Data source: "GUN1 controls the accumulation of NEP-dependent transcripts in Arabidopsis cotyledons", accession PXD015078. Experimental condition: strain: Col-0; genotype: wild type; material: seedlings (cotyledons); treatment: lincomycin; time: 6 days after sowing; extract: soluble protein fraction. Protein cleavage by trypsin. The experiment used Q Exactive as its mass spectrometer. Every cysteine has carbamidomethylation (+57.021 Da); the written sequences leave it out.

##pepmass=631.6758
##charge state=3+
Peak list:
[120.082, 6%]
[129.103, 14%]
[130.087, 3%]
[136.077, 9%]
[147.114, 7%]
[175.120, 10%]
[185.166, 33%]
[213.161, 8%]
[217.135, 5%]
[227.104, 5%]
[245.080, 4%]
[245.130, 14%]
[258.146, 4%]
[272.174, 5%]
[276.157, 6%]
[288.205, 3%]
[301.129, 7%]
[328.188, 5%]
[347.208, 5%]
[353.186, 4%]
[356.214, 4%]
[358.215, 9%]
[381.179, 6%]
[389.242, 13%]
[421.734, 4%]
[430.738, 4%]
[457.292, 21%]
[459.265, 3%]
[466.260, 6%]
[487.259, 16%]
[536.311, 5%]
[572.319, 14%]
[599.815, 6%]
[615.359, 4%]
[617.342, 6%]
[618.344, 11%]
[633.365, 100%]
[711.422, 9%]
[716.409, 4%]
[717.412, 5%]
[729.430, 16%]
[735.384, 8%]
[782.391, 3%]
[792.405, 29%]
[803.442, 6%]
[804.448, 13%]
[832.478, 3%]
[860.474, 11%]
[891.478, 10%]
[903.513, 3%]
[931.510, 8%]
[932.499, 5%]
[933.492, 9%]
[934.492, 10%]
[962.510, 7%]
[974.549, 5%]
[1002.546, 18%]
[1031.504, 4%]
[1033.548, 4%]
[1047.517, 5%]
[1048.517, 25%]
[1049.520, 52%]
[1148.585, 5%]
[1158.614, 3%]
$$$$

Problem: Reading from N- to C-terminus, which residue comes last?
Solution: Arginine, R.

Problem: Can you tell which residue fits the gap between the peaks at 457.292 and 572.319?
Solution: The residue matching the gap of 115.027 is asparagine (N) with deamidation, residue mass 115.027.

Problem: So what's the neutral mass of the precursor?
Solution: Applying (m/z − 1.00728) × 3 yields 1892.006 Da.

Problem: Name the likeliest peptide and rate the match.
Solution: RVVVTSSMAAVGYN(+0.98)GKPR
Chance of being right: 99%

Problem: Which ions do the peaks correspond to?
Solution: immonium Y = 136.077, y1 = 175.120, y2 = 272.174, b7-H2O(2+) = 356.214, b8-H2O(2+) = 421.734, b8(2+) = 430.738, y4 = 457.292, b9(2+) = 466.260, y5 = 572.319, b7-H2O = 711.422, b7 = 729.430, y6 = 735.384, y7 = 792.405, a8 = 832.478, b8 = 860.474, y8 = 891.478, a9 = 903.513, b9 = 931.510, y9 = 962.510, a10 = 974.549, b10 = 1002.546, y10 = 1033.548

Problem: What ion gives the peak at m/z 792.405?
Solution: You are looking at y7 at m/z 792.405, which corresponds to the last 7 residues (GYNGKPR), charge 1+.

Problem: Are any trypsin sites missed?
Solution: No cut occurred after R1, so the count is 1.

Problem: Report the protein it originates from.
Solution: At5g19440 (At5g19440, Q29Q34), residues 124 to 141; number of other genes with the same peptide: 2.